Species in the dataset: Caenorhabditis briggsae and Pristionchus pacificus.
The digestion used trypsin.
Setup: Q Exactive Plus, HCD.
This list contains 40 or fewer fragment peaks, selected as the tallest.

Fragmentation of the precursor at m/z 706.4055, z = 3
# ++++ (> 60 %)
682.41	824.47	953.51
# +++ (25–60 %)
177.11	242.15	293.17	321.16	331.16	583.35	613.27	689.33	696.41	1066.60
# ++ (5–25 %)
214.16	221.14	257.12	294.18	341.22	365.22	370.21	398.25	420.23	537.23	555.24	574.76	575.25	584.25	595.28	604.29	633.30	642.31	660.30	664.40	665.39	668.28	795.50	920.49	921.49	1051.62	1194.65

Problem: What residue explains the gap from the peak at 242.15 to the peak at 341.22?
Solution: The interval measures 99.07 and matches valine (V), residue mass 99.07.

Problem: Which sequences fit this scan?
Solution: {"QLVEIVIQQLEGAFALAFK": 0.99}

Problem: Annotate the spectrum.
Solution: 294.18 = y2, 365.22 = y3, 696.41 = y6, 824.47 = y8, 953.51 = y9, 1066.60 = y10, 1194.65 = y11, 242.15 = b2, 341.22 = b3, 583.35 = b5, 682.41 = b6, 795.50 = b7, 1051.62 = b9, 664.40 = b6-H2O, 665.39 = b6-NH3, 214.16 = a2, 257.12 = internal-QQ, 370.21 = internal-IQQ